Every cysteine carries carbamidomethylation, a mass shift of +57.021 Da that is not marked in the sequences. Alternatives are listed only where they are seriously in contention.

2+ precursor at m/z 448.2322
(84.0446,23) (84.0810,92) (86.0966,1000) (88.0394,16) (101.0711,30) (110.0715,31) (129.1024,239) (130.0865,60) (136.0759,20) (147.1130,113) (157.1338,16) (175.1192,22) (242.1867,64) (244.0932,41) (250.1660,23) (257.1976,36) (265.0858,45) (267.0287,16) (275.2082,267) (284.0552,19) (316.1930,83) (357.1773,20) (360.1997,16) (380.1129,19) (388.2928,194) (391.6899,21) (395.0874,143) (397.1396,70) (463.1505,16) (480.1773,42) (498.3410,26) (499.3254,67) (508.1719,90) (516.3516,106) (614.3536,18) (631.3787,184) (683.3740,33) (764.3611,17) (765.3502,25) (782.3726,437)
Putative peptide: (+42.01)-GS(+79.97)IQLKK
Match confidence: 99%
Next best: none
Modifications: acetylation on the N-terminus and phosphorylation on S2
Calculated monoisotopic mass: 894.4576 Da
Error: -8.6 ppm
Peak identities: immonium Q-NH3 at 84.0446, immonium K-NH3 at 84.0810, immonium L/I at 86.0966, immonium Q at 101.0711, y1-H2O at 129.1024, y1-NH3 at 130.0865, y1 at 147.1130, LK internal at 242.1867, y4-NH3++ at 250.1660, y2-H2O at 257.1976, y2 at 275.2082, y3 at 388.2928, y4-H2O at 498.3410, y4-NH3 at 499.3254, y4 at 516.3516

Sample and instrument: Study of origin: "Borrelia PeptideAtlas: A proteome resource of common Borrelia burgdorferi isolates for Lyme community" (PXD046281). The biological source of the sample is Borreliella burgdorferi. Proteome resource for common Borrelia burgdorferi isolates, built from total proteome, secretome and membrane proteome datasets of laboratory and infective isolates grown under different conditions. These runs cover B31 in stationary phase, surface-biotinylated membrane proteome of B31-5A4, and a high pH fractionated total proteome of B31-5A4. Recorded for this sample: run type: fraction series; strain: B31-5A4; extract: total proteome, high pH reversed-phase fractionation; fraction: fraction 5.